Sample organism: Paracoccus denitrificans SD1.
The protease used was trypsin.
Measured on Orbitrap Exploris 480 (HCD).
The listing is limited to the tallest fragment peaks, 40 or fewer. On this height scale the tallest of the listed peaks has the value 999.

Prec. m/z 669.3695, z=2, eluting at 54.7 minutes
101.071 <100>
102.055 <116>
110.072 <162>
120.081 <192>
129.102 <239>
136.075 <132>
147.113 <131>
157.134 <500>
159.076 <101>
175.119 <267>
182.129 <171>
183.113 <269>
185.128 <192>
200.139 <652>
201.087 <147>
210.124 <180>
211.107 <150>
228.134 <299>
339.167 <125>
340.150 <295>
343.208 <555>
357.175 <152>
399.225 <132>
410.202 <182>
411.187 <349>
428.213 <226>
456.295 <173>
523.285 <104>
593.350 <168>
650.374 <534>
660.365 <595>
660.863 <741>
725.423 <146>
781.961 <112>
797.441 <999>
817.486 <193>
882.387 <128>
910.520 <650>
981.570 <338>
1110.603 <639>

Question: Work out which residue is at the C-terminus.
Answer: Arginine (R).

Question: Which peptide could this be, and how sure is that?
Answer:
* QVEAIFGHLPAR: secure

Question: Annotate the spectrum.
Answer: 175.119 [y1], 343.208 [y3], 456.295 [y4], 593.350 [y5], 650.374 [y6], 797.441 [y7], 399.225 [y7^2], 910.520 [y8], 981.570 [y9], 1110.603 [y10], 228.134 [b2], 357.175 [b3], 428.213 [b4], 210.124 [b2-H2O], 211.107 [b2-NH3], 339.167 [b3-H2O], 340.150 [b3-NH3], 410.202 [b4-H2O], 411.187 [b4-NH3], 523.285 [b5-H2O], 101.071 [a1], 200.139 [a2], 660.365 [precursor-H2O^2], 660.863 [precursor-NH3^2], 157.134 [internal AI-CO], 185.128 [internal AI], 201.087 [internal EA], 102.055 [Imm-E], 110.072 [Imm-H], 120.081 [Imm-F]

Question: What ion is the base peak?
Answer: What appears at m/z 797.441 is y7, namely the last 7 residues (FGHLPAR), charge 1+.

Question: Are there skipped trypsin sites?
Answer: It has none.

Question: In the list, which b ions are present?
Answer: b2, b3 and b4.